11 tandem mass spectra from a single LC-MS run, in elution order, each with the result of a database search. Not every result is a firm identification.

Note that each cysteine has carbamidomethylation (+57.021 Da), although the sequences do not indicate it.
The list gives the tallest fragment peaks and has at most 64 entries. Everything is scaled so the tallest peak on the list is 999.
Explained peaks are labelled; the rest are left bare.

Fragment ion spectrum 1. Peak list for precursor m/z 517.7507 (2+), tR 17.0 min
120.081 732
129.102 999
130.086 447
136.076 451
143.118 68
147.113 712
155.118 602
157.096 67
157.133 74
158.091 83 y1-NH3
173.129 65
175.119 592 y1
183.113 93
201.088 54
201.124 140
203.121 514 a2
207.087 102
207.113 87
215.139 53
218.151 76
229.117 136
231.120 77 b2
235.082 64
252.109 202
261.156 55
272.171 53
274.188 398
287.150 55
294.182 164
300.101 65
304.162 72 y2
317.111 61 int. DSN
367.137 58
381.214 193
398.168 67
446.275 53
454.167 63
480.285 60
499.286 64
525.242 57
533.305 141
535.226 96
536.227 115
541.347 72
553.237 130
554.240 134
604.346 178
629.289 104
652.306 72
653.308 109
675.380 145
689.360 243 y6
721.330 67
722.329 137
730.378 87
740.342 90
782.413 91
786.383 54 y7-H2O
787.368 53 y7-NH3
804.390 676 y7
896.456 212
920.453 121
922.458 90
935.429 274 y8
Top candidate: VMDSNALER
Probability correct: 50%
Not ruled out: VMDSNAIER (confidence 50%)
Mass alone cannot separate the I and L versions.
Likely also present: LDEAASSLAR, charge 2, m/z 516.77; its peaks: 229.117 = b2; 446.275 = y4; 533.305 = y5; 604.346 = y6; 675.380 = y7

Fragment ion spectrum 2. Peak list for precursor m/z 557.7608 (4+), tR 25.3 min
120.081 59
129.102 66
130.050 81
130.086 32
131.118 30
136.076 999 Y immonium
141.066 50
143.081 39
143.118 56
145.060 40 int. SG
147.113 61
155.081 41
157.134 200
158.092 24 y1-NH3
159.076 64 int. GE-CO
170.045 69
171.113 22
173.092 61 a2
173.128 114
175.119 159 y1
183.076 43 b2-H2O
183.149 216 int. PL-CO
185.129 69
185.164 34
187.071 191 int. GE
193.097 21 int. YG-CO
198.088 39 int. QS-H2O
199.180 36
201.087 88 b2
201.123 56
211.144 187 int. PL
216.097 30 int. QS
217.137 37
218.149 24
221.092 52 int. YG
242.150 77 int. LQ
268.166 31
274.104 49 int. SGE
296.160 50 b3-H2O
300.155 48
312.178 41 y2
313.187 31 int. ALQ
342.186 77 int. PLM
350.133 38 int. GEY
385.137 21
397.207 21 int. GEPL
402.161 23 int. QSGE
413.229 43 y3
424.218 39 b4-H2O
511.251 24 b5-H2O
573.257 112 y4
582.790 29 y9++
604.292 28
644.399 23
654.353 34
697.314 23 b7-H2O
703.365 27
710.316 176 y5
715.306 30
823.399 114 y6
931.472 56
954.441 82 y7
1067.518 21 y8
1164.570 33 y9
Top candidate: EALQSGEYGEPLMLHCTHR
Probability correct: 99%
Likely also present: AIDLVDEAAAK, charge 2, m/z 558.30; its peaks: 147.113 = y1; 185.129 = b2; 218.149 = y2; 300.155 = b3; 604.292 = y6; 703.365 = y7; 931.472 = y9

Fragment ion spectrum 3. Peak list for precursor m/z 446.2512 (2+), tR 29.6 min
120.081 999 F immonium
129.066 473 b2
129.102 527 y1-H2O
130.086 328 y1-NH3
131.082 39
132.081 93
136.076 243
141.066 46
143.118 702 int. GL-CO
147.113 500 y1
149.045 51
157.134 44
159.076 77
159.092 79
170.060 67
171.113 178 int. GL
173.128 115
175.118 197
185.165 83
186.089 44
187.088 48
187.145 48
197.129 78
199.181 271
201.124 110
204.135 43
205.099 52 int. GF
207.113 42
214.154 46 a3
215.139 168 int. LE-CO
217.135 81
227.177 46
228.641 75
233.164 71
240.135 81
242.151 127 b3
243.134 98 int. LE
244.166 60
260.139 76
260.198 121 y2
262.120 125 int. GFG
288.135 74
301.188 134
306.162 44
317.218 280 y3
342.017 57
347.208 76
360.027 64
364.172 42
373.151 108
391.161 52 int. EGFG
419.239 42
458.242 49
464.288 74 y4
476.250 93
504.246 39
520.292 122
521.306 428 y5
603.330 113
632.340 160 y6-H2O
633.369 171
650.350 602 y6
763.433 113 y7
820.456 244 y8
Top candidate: AGLEGFGLK
Probability correct: 99%

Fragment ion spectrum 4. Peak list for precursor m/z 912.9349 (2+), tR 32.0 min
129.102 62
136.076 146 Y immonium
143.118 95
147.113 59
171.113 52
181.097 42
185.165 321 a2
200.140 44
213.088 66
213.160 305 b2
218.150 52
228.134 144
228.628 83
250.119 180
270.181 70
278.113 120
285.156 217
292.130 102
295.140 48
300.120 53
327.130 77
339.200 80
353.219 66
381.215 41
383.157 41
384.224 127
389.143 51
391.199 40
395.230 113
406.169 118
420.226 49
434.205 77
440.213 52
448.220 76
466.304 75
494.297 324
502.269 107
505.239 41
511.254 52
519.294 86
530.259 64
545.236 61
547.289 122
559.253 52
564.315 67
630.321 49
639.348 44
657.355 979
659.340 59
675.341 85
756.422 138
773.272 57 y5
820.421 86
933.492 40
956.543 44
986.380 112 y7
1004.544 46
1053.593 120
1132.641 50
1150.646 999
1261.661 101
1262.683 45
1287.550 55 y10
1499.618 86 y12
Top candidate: VILPDSTINVDYCCR
Probability correct: 90%

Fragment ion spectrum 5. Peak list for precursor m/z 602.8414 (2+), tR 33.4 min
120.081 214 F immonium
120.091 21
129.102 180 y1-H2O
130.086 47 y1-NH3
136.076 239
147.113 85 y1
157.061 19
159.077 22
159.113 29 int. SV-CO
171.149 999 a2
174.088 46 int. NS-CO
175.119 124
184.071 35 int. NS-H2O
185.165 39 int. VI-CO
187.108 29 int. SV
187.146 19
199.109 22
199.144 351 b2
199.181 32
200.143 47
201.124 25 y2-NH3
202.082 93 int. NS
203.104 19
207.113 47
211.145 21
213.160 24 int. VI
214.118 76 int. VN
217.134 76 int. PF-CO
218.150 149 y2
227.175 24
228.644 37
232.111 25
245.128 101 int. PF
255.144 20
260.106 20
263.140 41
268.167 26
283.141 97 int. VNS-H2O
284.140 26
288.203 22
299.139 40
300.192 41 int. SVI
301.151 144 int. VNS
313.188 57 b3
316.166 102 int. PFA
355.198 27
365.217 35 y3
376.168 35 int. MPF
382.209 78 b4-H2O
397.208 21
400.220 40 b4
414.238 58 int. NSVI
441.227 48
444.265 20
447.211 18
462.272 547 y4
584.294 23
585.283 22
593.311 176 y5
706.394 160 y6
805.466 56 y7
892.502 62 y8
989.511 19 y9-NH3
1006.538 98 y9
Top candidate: VVNSVIMPFAK
Probability correct: 99%

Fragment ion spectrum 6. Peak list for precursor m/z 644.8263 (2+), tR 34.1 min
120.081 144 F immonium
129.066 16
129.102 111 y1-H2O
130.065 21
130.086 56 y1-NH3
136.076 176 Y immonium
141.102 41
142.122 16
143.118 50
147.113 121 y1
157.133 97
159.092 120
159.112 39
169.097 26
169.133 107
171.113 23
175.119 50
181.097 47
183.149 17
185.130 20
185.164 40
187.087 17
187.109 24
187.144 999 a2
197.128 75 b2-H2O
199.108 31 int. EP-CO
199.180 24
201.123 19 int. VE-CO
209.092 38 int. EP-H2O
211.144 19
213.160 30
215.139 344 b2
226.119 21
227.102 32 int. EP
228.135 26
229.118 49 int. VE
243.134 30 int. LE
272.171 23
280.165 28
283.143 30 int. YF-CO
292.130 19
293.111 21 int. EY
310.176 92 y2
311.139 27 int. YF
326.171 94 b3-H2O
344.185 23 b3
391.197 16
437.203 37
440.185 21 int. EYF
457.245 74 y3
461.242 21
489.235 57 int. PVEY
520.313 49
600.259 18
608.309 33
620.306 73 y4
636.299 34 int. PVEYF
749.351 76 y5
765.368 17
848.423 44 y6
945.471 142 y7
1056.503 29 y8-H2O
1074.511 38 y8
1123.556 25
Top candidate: TLEPVEYFYK
Probability correct: 99%

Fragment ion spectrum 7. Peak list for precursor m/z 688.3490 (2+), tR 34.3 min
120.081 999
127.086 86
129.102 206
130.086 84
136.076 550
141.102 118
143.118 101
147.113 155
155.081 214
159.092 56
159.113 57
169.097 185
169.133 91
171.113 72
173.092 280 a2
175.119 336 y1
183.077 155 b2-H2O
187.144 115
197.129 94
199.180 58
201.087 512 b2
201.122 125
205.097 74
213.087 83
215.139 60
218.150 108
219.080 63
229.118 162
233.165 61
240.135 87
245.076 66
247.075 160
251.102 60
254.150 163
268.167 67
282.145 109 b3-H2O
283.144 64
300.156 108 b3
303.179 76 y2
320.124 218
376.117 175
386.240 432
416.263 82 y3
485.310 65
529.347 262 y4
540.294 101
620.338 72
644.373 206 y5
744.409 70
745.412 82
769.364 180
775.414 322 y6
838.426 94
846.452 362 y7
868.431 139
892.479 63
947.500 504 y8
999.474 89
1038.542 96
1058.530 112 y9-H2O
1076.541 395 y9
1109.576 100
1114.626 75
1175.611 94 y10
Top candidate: EAVETAMDLLQR
Probability correct: 99%

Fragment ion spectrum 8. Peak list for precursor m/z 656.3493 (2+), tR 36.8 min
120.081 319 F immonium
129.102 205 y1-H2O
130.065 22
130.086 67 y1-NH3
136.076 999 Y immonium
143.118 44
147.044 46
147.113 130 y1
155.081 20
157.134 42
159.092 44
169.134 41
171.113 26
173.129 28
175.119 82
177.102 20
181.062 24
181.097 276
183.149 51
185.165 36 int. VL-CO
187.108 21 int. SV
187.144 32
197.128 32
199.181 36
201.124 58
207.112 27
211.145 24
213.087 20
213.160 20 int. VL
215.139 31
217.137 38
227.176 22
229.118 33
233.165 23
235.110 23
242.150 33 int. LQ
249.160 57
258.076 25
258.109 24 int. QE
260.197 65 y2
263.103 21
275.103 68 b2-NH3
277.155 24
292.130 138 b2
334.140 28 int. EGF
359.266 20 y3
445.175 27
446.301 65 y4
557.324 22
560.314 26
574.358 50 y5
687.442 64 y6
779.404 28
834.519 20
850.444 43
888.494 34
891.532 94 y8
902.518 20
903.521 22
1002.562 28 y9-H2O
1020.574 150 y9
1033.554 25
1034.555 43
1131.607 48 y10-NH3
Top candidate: YQEGFLQSVLK
Probability correct: 99%

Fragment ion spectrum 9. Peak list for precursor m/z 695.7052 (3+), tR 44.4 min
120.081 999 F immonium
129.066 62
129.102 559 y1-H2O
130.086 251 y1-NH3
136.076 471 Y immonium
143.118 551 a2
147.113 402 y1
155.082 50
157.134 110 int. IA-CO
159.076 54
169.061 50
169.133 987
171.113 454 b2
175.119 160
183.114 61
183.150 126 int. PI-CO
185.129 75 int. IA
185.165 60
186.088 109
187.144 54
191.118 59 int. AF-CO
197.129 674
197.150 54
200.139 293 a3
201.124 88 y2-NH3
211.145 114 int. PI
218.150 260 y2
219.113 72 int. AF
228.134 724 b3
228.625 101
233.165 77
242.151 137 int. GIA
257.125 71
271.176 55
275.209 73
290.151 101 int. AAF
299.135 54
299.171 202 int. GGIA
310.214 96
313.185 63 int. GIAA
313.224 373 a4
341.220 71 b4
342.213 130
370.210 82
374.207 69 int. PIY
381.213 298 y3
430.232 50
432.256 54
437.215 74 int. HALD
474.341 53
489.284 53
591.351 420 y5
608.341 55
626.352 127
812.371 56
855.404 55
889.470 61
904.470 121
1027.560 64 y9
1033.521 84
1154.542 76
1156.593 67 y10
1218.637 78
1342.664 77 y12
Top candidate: IGGIAAFIDAEHALDPIYAK
Probability correct: 99%

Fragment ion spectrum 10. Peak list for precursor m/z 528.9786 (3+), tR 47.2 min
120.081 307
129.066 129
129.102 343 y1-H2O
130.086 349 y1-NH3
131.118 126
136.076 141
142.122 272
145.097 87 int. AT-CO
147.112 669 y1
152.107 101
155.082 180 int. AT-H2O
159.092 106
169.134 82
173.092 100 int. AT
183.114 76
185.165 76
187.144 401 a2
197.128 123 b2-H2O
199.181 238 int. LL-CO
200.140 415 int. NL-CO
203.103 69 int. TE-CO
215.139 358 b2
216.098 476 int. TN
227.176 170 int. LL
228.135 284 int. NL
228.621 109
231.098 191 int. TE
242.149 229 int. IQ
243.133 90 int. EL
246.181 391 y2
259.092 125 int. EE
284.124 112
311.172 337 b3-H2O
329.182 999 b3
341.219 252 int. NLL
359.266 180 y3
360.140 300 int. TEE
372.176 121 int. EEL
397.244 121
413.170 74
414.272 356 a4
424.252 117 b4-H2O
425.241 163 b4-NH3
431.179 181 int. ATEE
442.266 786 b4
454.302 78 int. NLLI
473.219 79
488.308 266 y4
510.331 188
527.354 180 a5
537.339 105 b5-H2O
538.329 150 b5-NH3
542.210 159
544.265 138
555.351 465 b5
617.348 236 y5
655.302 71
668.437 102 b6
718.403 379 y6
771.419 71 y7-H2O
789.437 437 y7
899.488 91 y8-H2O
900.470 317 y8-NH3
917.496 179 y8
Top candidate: LTNLLIQATEELVK
Probability correct: 99%

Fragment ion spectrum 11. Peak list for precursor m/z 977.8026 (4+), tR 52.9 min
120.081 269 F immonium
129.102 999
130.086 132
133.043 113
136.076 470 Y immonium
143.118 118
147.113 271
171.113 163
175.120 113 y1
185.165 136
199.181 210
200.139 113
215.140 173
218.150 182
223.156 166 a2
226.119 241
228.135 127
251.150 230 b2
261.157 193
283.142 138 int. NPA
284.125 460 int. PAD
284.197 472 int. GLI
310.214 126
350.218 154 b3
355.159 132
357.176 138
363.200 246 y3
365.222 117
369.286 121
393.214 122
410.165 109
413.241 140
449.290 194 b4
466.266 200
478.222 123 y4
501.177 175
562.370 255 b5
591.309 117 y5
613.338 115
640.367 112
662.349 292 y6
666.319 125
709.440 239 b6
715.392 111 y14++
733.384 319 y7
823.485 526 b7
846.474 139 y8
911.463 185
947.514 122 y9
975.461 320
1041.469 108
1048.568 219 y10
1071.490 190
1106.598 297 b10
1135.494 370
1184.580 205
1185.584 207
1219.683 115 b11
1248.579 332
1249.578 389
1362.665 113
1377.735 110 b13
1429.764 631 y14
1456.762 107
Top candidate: HIVVIFNPADITGLITLLYSGLKPGQVTTLAALDSTR
Probability correct: 99%

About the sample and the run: Enzyme: trypsin. Acquisition details: instrument Q Exactive HF, fragmentation HCD.